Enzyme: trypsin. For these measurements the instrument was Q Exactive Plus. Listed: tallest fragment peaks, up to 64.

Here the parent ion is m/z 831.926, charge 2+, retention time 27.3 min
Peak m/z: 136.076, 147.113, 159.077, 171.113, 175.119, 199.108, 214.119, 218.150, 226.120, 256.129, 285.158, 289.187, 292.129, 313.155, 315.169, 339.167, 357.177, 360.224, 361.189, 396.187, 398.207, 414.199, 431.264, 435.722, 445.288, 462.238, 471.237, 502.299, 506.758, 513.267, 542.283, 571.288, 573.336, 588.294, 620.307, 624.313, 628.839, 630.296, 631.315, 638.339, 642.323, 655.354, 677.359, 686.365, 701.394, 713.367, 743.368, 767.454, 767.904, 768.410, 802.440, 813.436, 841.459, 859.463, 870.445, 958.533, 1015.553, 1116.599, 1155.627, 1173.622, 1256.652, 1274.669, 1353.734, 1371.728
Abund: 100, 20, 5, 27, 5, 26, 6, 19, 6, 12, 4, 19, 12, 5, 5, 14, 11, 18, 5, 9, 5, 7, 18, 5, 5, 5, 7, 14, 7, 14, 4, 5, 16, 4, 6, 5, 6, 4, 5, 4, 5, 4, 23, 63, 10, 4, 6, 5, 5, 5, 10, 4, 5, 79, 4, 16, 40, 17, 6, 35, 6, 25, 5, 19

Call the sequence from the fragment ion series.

With a charge of 2+, the precursor at m/z 831.926 amounts to 1661.837 Da as a neutral molecule.

y ladder from the C-terminus, baseline water + proton = 19.018:
y1 147.113: +128.095 = K
y2 218.150: +71.037 = A
y3 289.187: +71.037 = A
y4 360.224: +71.037 = A
y5 431.264: +71.040 = A
y6 502.299: +71.035 = A
y7 573.336: +71.037 = A
y8 701.394: +128.058 = Q
y9 802.440: +101.046 = T
y10 859.463: +57.023 = G
y11 958.533: +99.070 = V
y12 1015.553: +57.020 = G
y13 1116.599: +101.046 = T
y14 1173.622: +57.023 = G
y15 1274.669: +101.047 = T
y16 1371.728: +97.059 = P
What remains between the final y ion and the whole peptide (MH+)? 291.12 = possibly Q + Y (order not shown)

These steps get as far as [291.12 Da]PTGTGVGTQAAAAAAK, leaving the gaps open.

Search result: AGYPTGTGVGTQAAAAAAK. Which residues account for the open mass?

- AGY: calculated 291.122, observed 291.12
Peptide mass: 1661.837 Da (calculated).

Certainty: near certain
What each peak is: 136.076 imm. Y, 859.463 y10, 686.365 y16++, 1015.553 y12, 1173.622 y14, 171.113 int. PT-CO, 199.108 int. PT, 1274.669 y15, 677.359 y16-H2O++, 147.113 y1, 218.150 y2, 1371.728 y16, 289.187 y3, 360.224 y4, 431.264 y5, 1116.599 y13, 573.336 y7, 958.533 y11, 513.267 int. PTGTGV, 502.299 y6, 292.129 b3, 256.129 int. PTG, 357.177 int. PTGT, 701.394 y8, 802.440 y9, 414.199 int. PTGTG, 1256.652 y15-H2O, 628.839 y15-H2O++, 214.119 int. GVG, 768.410 y17++ 13C, 841.459 y10-H2O, 767.904 y17++, 159.077 int. TG, 315.169 int. GTGV, 285.158 int. AAAA